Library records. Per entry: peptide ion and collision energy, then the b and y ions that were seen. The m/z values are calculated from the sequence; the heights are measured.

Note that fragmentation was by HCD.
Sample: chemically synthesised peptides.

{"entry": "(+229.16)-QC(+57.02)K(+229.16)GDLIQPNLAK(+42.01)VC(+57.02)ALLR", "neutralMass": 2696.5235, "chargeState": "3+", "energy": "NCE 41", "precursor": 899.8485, "mz": [524.286,580.829,1296.746,175.119,637.371,701.400,1047.566,972.566,731.423,901.529,358.229,632.355,1085.650,1160.650,1199.693,472.324,806.948,1273.734,1401.792,1424.804,288.203,438.262,518.259,899.008,401.287,875.517], "y": [100,28,19,13,13,13,12,11,7,7,6,6,4,4,4,3,3,3,3,3,2,2,2,2,1,1], "annotation": ["b5++","b6++","y11+","y1+","b7++","b8++","b5+","y8+","y6+","y7+","b1+","y5+","y9+","b6+","y10+","y4+","b10++","b7+","b8+","y12+","y2+","b3++","b2+","b12++","y3+","b3+"]}

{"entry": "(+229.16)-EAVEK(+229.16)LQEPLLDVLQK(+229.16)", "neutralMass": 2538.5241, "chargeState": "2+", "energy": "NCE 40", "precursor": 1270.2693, "mz": [376.276,1015.619,504.334,1154.735,658.361,716.487,1256.761,359.213,430.250,912.530,617.418,529.318,693.406,1128.703,1385.804,831.514,798.474,944.598,741.932], "y": [100,83,62,56,53,51,49,47,47,47,44,39,33,31,30,23,16,15,13], "annotation": ["y1+","b5+","y2+","y8+","b4+","y4+","b7+","b1+","b2+","b12++","y3+","b3+","b8++","b6+","b8+","y5+","b10++","y6+","b9++"]}

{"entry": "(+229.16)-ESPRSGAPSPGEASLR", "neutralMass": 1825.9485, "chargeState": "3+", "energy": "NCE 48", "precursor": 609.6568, "mz": [175.119,446.245,729.389,691.363,913.474,359.213,549.791,626.828,632.336,457.748,914.489,350.203,816.421,365.198,288.203,734.879,1128.564,375.235,1041.532,575.315,422.230,726.868,506.275,770.384,1098.574,984.511,598.317,699.399,826.926,393.719,543.298,843.452], "y": [100,65,51,46,42,41,36,35,29,19,19,18,18,13,12,11,11,9,9,8,7,7,6,5,5,4,3,3,3,2,2,2], "annotation": ["y1+","b2+","y7+","y14++","y9+","b1+","b9++","b11++","y6+","b7++","b7+","b4++","y8+","y7++","y2+","y15++","y12+","y3+","y11+","y5+","b6++","b13++","b8++","b14++","b9+","y10+","b10++","b4+","b15++","b5++","b3+","b6+"]}

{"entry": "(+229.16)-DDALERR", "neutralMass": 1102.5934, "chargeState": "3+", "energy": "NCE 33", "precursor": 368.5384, "mz": [322.696,460.224,175.119,531.261,166.114,380.209,345.197,644.345,331.220,773.388,465.248,287.177], "y": [100,85,48,44,32,31,18,11,7,7,6,4], "annotation": ["y5++","b2+","y1+","b3+","y2++","y6++","b1+","b4+","y2+","b5+","b6++","y4++"]}

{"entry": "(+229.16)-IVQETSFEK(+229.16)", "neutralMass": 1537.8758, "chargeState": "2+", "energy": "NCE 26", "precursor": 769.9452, "mz": [343.254,1196.636,442.323,1097.568,376.276,840.466,699.424,969.509,570.381,1163.615,739.419,505.318,800.472,652.387,887.504,1034.572], "y": [100,99,66,59,55,49,41,41,34,32,30,23,22,17,14,12], "annotation": ["b1+","y8+","b2+","y7+","y1+","y5+","b4+","y6+","b3+","b8+","y4+","y2+","b5+","y3+","b6+","b7+"]}

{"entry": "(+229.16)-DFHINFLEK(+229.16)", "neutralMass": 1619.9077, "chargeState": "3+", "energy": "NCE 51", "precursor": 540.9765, "mz": [345.197,492.266,629.324,376.276,505.318,315.166,618.402,428.729,765.471,371.708], "y": [100,78,29,18,16,13,6,2,2,1], "annotation": ["b1+","b2+","b3+","y1+","y2+","b3++","y3+","b5++","y4+","b4++"]}

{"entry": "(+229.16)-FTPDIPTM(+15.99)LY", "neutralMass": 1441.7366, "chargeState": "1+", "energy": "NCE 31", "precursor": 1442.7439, "mz": [690.366,803.450,478.286,377.239,640.301,1001.551,900.503,965.465,1148.586,1261.670,442.201,753.385], "y": [100,42,20,9,9,5,2,2,2,2,1,1], "annotation": ["b4+","b5+","b2+","b1+","y5+","b7+","b6+","y8+","b8+","b9+","y3+","y6+"]}

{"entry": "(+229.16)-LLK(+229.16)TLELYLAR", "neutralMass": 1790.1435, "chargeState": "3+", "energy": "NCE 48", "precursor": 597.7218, "mz": [578.889,175.119,343.254,514.368,457.826,635.388,456.338,407.302,978.562,246.156,522.303,359.240,877.514,764.430,1156.771,439.261,716.963,724.956,668.414,813.596], "y": [100,96,53,41,34,26,21,18,13,11,11,10,9,8,4,3,3,3,2,2], "annotation": ["b6++","y1+","b1+","b5++","b4++","y5+","b2+","b3++","y8+","y2+","y4+","y3+","y7+","y6+","b6+","y7++","b8++","y10++","y9++","b3+"]}

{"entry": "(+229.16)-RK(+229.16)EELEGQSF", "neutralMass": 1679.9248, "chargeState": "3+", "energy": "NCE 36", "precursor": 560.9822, "mz": [714.914,650.885,166.086,622.374,253.118,501.311,758.430,557.853,436.790,1243.741,1300.763,386.271,372.268,648.338], "y": [100,89,70,55,35,35,19,15,9,5,5,3,2,2], "annotation": ["b8++","b7++","y1+","b6++","y2+","b4++","b9++","b5++","b3++","b6+","b7+","b1+","b2++","y9++"]}

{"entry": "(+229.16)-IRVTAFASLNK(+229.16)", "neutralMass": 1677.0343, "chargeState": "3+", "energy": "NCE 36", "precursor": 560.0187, "mz": [490.319,761.472,538.327,494.811,376.276,690.435,459.292,603.403,594.869,385.758,1075.646,250.181,651.890,770.509,917.577,988.614,350.239,302.205,908.540,245.663,343.254,345.721,699.471,1188.730,299.716,499.355,668.401,979.577,1080.625,1302.773], "y": [100,62,48,40,39,37,33,29,13,9,9,8,8,7,7,6,5,4,4,2,2,2,2,2,1,1,1,1,1,1], "annotation": ["y2+","y5+","b8++","b7++","y1+","y4+","b6++","y3+","b9++","b5++","b8+","b2++","b10++","b5+","b6+","b7+","b4++","y3++","y6+","y2++","b1+","y4++","b4+","b9+","b3++","b2+","y10++","y7+","y8+","b10+"]}

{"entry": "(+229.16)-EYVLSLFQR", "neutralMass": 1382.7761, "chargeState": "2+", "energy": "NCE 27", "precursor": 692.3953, "mz": [175.119,359.213,621.345,734.429,1025.578,522.276,934.545,821.461,763.446,650.362,1081.613,862.515,1209.672,303.178,450.246,563.330], "y": [100,97,50,45,43,39,39,35,34,28,24,20,19,11,10,5], "annotation": ["y1+","b1+","b3+","b4+","y8+","b2+","b6+","b5+","y6+","y5+","b7+","y7+","b8+","y2+","y3+","y4+"]}

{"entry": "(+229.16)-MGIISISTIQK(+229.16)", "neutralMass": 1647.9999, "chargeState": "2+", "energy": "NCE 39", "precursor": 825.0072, "mz": [531.316,418.232,376.276,504.334,361.211,644.400,731.432,805.498,1005.614,617.418,718.466,844.516,1118.698,931.548,918.582,1032.596,1288.804,1145.680,1273.739,1231.782], "y": [100,89,73,64,51,45,43,37,25,21,15,14,14,12,10,9,6,4,3,2], "annotation": ["b3+","b2+","y1+","y2+","b1+","b4+","b5+","y5+","y7+","y3+","y4+","b6+","y8+","b7+","y6+","b8+","y10+","b9+","b10+","y9+"]}

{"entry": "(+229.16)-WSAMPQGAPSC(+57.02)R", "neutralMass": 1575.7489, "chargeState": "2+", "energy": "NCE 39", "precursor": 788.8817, "mz": [574.319,705.359,503.282,872.404,416.250,175.119,519.234,1161.514,647.293,1003.445,1074.482,987.492,590.271,335.150,1058.529,930.471,775.352,422.182], "y": [100,91,68,68,48,44,41,32,20,15,14,13,12,10,10,7,6,3], "annotation": ["b3+","b4+","b2+","y8+","b1+","y1+","y4+","y11+","y6+","y9+","y10+","b7+","y5+","y2+","b8+","b6+","y7+","y3+"]}